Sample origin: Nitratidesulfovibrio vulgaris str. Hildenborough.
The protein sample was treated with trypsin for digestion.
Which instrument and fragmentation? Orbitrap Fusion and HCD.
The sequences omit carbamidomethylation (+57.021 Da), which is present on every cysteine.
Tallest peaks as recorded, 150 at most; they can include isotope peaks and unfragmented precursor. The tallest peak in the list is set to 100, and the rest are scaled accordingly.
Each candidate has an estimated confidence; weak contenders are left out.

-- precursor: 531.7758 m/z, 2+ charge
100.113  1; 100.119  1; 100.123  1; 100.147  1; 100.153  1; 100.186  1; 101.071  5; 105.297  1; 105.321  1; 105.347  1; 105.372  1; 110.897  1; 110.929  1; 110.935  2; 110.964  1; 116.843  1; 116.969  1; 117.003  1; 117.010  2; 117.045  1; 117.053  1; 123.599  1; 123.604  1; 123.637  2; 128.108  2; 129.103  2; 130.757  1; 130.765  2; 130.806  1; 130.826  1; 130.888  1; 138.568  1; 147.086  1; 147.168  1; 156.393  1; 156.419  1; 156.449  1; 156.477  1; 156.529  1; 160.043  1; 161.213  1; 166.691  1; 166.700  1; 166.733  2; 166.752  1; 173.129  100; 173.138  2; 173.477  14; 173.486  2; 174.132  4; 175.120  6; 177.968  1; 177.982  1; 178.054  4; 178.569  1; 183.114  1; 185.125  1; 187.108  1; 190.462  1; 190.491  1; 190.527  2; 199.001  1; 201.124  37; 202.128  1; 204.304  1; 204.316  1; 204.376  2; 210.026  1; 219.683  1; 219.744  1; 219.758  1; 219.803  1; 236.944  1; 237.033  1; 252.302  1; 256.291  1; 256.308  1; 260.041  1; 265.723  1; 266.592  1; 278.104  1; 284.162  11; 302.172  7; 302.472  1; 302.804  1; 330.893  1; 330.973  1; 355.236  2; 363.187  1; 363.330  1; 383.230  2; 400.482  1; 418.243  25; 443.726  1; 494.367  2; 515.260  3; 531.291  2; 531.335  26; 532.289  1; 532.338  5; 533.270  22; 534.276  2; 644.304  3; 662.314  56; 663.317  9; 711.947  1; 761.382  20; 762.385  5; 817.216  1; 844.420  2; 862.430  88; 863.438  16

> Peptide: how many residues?
Residues: 10.

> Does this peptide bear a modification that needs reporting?
Yes, as follows: deamidation on N6.

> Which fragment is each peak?
173.129: a2 | 175.120: y1 | 183.114: b2-H2O | 187.108: SV internal | 201.124: b2 | 202.128: b2 iso1 | 284.162: b3-H2O | 302.172: b3 | 383.230: b4-H2O | 418.243: y4 | 515.260: y5-H2O | 644.304: y6-H2O | 662.314: y6 | 663.317: y6 iso1 | 761.382: y7 | 762.385: y7 iso1 | 844.420: y8-H2O | 862.430: y8 | 863.438: y8 iso1

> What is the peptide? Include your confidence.
  TVTVEN(+0.98)GSVR - high, 98%

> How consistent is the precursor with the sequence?
Since the calculated m/z is 531.7749, the error works out to +1.6 ppm.

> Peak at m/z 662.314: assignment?
It is y6 at m/z 662.314: the last 6 residues (ENGSVR), charge 1+.

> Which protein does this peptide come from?
FAD-dependent protein C-terminal domain-containing protein (DVU_0637, Q72EE1), residues 177 to 186.

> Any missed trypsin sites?
None were missed.